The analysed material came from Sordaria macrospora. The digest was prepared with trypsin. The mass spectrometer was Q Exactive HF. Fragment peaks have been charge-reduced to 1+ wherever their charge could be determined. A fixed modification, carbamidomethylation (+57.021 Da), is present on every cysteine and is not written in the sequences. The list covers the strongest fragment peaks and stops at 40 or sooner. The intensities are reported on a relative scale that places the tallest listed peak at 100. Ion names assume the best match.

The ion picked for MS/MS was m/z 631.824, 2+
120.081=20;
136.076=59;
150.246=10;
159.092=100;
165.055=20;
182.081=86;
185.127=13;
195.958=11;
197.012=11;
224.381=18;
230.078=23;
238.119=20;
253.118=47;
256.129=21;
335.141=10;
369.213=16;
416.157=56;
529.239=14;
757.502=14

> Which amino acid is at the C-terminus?
Y = tyrosine.

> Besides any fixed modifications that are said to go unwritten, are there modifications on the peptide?
No, there is none to report.

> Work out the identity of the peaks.
182.081: y1+, 253.118: y2+, 230.078: b2+, 416.157: b3+, 529.239: b4+, 185.127: internal AI, 238.119: internal PSA-H2O, 256.129: internal PSA, 369.213: internal IPSA, 136.076: Imm-Y, 159.092: Imm-W

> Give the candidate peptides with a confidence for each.
DNWIIPSAIAY
Chance of being right: 99%